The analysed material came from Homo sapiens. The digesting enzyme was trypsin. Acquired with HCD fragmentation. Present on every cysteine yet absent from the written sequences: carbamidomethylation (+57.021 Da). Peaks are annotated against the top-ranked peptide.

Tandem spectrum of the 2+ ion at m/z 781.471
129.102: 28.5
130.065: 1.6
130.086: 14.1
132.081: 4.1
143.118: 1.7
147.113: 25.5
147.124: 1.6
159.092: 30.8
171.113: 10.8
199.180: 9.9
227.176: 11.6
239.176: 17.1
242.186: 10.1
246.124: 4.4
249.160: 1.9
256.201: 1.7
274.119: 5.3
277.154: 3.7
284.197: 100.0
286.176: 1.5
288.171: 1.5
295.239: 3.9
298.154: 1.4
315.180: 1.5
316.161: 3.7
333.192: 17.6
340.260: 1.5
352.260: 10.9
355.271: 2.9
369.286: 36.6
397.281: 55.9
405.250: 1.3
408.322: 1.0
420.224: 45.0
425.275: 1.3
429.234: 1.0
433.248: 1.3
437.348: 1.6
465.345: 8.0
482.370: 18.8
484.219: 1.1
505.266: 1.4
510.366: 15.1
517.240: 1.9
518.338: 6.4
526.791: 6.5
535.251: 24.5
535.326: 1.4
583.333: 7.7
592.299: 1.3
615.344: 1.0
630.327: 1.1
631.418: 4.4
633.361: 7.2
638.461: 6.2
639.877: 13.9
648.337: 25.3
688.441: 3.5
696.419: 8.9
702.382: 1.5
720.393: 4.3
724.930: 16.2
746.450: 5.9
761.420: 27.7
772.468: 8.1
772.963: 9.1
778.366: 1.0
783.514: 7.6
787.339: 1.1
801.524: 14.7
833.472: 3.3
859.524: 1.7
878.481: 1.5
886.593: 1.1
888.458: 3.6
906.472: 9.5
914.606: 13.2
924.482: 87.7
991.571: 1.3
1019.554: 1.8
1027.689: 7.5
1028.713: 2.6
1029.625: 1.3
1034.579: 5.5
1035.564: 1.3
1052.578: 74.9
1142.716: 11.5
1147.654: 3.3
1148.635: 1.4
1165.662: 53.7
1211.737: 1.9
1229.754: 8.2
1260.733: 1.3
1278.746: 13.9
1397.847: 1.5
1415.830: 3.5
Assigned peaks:
147.11 → y1 +K
333.19 → y2 +W
420.22 → y3 +S
535.25 → y4 +D
648.34 → y5 +L
761.42 → y6 +I
924.48 → y7 +Y
1052.58 → y8 +K
526.79 → y8²⁺
1165.66 → y9 +L
583.33 → y9²⁺
1278.75 → y10 +L
639.88 → y10²⁺
696.42 → y11²⁺ +L
724.93 → y12²⁺ +G
171.11 → b2 +LG
284.20 → b3 +L
397.28 → b4 +L
510.37 → b5 +L
638.46 → b6 +K
801.52 → b7 +Y
914.61 → b8 +I
1027.69 → b9 +L
1142.72 → b10 +D
1229.75 → b11 +S
1415.83 → b12 +W
129.10 → y1-H2O
130.09 → y1-NH3
315.18 → y2-H2O
517.24 → y4-H2O
630.33 → y5-H2O
906.47 → y7-H2O
1147.65 → y9-H2O
1148.64 → y9-NH3
1260.73 → y10-H2O
783.51 → b7-H2O
1211.74 → b11-H2O
143.12 → a2
256.20 → a3
369.29 → a4
482.37 → a5
772.47 → precursor-H2O²⁺
772.96 → precursor-NH3²⁺
199.18 → internal LL-CO
227.18 → internal LL
242.19 → internal LK
246.12 → internal SW-CO
249.16 → internal YI-CO
274.12 → internal SW
277.15 → internal YI
340.26 → internal LLL
355.27 → internal LLK
405.25 → internal LKY
429.23 → internal ILDS
505.27 → internal YILD
518.34 → internal LLKY
159.09 → immonium W
Best hit: LGLLLKYILDSWK 0.99
Modified residues: none
Elemental formula: C77H124N16O18
Monoisotopic mass: 1560.9280 Da
Share of listed intensity explained: 89%
Bond coverage: 12 of 12
From protein: Interferon-inducible GTPase 5 (IRGC, Q6NXR0)
Protein positions: 444-456
Taxon: Homo sapiens
Precursor neutral mass: 1560.927 Da
Order taken from the database: none